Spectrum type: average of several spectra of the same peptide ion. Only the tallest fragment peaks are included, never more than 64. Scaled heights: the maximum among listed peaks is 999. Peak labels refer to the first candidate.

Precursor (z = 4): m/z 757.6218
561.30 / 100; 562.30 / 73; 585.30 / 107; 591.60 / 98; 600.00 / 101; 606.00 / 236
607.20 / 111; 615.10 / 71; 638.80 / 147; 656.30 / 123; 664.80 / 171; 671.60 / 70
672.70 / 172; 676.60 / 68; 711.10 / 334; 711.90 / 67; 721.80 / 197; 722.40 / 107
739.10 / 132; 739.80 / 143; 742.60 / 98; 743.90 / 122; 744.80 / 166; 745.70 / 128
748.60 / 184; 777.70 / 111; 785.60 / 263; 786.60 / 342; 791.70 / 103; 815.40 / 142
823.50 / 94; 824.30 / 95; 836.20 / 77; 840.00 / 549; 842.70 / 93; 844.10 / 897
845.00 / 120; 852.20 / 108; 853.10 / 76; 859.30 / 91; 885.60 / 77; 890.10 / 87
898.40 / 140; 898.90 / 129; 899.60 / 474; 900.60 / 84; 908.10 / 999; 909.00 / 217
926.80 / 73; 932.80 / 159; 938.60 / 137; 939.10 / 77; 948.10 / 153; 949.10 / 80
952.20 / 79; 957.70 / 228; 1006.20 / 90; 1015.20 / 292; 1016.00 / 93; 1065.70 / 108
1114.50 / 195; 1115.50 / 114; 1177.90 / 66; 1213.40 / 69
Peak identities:
mz,ion
561.30,y5
721.80,y13(2+)
786.60,y14(2+)
844.10,y15(2+)
908.10,y16(2+)
957.70,y17(2+)
1015.20,y18(2+)
1065.70,y19(2+)
711.10,y19(3+)
585.30,b5
656.30,b6
898.40,b8
1114.50,b10
1115.50,b10 13C
Leading candidate: LTQLEAELTDVQDENFNANHALSGLER [secure]
Mods: none; Elemental formula: C128H203N37O48; Organism: Rattus norvegicus; Order not shown by the fragments: L1-E5, E7-L8, N15-L22, S23-R27

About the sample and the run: The analysed material came from Rattus norvegicus. Frag. method: CID. Expect fragment mass errors of up to 0.5 m/z.